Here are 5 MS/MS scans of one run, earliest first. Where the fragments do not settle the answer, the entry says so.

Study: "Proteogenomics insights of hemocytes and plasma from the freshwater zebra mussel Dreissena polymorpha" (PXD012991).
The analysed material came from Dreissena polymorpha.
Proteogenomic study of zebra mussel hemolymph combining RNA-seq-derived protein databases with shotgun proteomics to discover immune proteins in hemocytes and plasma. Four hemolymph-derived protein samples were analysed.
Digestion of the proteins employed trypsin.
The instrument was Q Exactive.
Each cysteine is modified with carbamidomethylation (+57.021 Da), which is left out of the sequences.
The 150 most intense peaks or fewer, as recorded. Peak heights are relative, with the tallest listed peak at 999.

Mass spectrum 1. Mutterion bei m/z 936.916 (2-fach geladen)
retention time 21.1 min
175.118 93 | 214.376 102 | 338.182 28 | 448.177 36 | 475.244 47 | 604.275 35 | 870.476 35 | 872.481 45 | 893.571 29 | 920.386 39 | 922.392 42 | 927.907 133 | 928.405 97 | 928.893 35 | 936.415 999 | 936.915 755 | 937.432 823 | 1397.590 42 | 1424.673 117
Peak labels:
175.12	y1
338.18	y2
475.24	y3
604.28	y4
1424.67	y11
448.18	b3
1397.59	b11
927.91	parent-NH3²⁺
936.42	parent²⁺
928.41	parent-NH3²⁺+i
936.92	parent²⁺+i
Assignment: MCRPSQEHLEEHYR as its M+1 isotope
Confidence: very likely
Modifications: only the fixed ones
Elemental formula: C77H118N26O25S2
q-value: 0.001
Precursor neutral mass: 1871.817 Da (M+1 peak)

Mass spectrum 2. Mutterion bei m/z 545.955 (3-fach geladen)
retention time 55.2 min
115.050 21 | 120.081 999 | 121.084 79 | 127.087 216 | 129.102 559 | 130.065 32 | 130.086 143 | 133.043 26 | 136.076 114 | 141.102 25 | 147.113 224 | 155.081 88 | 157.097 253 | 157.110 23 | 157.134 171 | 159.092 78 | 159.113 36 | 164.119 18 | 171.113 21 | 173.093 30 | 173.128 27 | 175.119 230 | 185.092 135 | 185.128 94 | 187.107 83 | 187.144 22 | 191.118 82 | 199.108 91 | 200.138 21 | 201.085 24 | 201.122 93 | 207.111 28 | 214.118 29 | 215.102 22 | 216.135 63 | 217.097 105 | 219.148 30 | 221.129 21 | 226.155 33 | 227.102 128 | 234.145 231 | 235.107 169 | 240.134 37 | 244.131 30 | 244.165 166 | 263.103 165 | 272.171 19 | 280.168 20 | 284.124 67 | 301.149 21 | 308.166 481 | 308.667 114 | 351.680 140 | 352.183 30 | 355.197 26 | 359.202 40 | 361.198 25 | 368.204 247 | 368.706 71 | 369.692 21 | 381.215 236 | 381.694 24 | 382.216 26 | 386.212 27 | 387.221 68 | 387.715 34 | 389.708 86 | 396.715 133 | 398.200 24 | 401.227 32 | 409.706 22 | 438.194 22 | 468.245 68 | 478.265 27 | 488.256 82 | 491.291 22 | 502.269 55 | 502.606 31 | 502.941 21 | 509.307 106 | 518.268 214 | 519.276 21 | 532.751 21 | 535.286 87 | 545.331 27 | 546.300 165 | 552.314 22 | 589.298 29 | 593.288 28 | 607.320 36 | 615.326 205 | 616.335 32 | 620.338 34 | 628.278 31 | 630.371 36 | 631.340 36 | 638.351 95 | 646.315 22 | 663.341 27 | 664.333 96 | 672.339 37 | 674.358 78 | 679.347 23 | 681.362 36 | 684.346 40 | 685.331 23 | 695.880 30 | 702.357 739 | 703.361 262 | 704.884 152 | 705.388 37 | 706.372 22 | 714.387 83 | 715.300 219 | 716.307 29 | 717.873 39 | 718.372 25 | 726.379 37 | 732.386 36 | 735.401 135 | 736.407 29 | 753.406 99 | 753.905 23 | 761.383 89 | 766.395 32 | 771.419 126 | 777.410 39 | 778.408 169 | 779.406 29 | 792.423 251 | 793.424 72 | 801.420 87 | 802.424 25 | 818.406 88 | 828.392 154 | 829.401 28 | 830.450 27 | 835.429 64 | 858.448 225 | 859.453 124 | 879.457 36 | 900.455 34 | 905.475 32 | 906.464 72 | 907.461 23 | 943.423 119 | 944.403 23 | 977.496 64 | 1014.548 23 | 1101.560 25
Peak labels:
147.11	y1
234.15	y2
381.22	y3
552.31	y4
681.36	y5
778.41	y6
389.71	y6²⁺
835.43	y7
726.38	y12²⁺
185.09	b2
488.26	b4
702.36	b6
351.68	b6²⁺
801.42	b7
858.45	b8
129.10	y1-H2O
130.09	y1-NH3
216.14	y2-H2O
535.29	y4-NH3
663.34	y5-H2O
664.33	y5-NH3
761.38	y6-NH3
818.41	y7-NH3
409.71	y7-NH3²⁺
717.87	y12-NH3²⁺
766.40	y13-NH3²⁺
684.35	b6-H2O
685.33	b6-NH3
157.10	a2
674.36	a6
830.45	a8
284.12	int(GPE)
398.20	int(PEK(carb))
401.23	int(PFR)
518.27	int(FRVD)
615.33	int(PFRVD)
120.08	immonium F
121.08	immonium F+i
352.18	b6²⁺+i
382.22	y3+i
519.28	int(FRVD)+i
616.34	int(PFRVD)+i
703.36	b6+i
718.37	y12-NH3²⁺+i
779.41	y6+i
802.42	b7+i
859.45	b8+i
Assignment: SPFRVDVGPEK(carb)FSK
Confidence: likely
Precursor neutral mass: 1634.843 Da

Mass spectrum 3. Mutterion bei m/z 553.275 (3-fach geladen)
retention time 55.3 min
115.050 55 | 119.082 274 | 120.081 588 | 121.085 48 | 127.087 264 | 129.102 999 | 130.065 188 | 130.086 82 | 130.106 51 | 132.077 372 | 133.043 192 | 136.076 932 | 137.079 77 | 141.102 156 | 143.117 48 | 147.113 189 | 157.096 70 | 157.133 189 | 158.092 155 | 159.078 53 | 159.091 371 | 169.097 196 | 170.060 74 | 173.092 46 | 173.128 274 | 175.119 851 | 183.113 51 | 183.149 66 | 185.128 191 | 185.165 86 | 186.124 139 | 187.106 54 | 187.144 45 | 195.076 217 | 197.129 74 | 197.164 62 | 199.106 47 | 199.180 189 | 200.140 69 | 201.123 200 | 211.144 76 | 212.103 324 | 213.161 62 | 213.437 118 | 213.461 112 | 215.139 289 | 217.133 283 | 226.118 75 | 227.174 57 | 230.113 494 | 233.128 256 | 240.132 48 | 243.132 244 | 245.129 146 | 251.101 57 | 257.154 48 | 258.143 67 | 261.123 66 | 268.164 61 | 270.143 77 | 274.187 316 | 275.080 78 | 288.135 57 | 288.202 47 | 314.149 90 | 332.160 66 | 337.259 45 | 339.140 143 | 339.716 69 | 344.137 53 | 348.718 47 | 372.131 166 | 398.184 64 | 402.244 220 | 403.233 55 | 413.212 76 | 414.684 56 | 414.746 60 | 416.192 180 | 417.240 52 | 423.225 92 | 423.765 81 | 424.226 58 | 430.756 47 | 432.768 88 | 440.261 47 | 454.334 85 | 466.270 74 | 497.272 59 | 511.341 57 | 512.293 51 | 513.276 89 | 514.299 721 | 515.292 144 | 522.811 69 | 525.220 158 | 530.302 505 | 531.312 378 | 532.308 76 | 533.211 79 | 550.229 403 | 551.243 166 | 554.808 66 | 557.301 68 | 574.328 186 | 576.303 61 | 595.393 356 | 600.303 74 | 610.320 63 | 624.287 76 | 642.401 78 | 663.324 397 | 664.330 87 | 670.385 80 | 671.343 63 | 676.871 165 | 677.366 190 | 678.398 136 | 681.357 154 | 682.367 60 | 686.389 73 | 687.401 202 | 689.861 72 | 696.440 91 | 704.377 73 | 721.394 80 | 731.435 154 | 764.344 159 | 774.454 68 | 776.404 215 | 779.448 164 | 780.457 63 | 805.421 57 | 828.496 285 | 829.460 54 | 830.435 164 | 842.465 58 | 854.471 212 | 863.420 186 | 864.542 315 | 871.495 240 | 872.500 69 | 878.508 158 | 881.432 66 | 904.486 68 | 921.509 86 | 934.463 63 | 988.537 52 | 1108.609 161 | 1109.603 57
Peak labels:
175.12	y1
274.19	y2
403.23	y3
574.33	y4
774.45	y6
871.50	y7
230.11	b2
416.19	b3
158.09	y1-NH3
557.30	y4-NH3
670.39	y5-NH3
854.47	y7-NH3
212.10	b2-H2O
398.18	b3-H2O
133.04	immonium C(cam)
159.09	immonium W
872.50	y7+i
Assignment: TQWPNCPSIK(carb)EVR
Confidence: very likely
Modifications: carbamylation on K10
Elemental formula: C71H112N22O22S
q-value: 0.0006
Precursor neutral mass: 1656.803 Da

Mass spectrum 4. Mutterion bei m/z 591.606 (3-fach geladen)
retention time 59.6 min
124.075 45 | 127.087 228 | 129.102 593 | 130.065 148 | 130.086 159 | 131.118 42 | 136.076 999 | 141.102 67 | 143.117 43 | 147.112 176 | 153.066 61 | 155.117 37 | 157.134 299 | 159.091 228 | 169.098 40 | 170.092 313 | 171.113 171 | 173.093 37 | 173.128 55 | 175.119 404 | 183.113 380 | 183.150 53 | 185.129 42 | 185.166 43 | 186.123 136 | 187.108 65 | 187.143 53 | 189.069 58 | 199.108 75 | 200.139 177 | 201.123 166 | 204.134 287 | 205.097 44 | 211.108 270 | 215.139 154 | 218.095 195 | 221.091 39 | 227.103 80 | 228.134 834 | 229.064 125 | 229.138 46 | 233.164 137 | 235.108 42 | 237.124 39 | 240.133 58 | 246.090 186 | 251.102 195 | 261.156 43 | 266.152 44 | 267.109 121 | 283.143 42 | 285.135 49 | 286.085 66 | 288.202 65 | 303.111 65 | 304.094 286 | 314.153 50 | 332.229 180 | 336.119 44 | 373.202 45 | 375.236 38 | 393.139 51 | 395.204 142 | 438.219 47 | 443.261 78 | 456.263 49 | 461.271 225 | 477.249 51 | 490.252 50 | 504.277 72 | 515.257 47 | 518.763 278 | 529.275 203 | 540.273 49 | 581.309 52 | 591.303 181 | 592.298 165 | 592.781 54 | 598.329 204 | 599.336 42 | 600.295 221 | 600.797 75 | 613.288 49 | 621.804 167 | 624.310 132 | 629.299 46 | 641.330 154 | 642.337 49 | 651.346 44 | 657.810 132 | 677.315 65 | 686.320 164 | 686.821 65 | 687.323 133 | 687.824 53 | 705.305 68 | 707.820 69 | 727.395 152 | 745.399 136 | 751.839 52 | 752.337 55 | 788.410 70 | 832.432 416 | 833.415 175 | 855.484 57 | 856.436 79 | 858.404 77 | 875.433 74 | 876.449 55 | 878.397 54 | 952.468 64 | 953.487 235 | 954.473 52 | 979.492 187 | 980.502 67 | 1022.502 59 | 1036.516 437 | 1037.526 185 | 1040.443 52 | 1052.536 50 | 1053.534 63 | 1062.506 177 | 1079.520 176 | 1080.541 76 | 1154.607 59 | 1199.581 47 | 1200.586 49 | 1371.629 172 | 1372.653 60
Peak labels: no ion series assigned
Assignment: no confident match
Precursor neutral mass: 1771.796 Da

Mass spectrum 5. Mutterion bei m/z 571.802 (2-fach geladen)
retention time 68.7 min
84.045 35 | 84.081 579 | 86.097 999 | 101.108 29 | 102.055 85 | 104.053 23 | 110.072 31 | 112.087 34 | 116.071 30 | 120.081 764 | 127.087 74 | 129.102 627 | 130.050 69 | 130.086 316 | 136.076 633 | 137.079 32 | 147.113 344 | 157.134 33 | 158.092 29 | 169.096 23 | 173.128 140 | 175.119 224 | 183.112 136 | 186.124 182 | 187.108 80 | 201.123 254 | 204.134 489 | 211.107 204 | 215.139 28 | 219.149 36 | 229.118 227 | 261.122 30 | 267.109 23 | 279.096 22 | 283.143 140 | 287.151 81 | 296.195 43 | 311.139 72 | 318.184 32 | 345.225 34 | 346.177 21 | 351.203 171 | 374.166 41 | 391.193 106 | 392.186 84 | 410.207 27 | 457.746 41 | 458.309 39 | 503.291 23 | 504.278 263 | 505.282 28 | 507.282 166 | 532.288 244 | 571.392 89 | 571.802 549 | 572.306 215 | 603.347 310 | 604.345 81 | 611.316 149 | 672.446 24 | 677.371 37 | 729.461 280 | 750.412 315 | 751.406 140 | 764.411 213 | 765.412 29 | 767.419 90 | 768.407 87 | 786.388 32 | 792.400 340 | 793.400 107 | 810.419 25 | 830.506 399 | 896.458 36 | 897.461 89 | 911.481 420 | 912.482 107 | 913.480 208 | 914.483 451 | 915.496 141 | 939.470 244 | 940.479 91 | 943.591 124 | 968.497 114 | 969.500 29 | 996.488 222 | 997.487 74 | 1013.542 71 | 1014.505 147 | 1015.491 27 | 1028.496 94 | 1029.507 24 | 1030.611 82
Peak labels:
175.12	y1
391.19	y3
504.28	y4
603.35	y5
750.41	y6
913.48	y7
1028.50	y8
229.12	b2
392.19	b3
158.09	y1-NH3
896.46	y7-NH3
211.11	b2-H2O
374.17	b3-H2O
201.12	a2
410.21	int(YFV)
84.05	immonium E-H2O
86.10	immonium L/I
102.06	immonium E
112.09	immonium R-NH3
120.08	immonium F
136.08	immonium Y
137.08	immonium Y+i
505.28	y4+i
604.35	y5+i
897.46	y7-NH3+i
914.48	y7+i
1029.51	y8+i
Assignment: LDYFVLSER as its M+1 isotope
Confidence: near certain
Modifications: none
Elemental formula: C53H80N12O16
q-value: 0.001
Precursor neutral mass: 1141.589 Da (M+1 peak)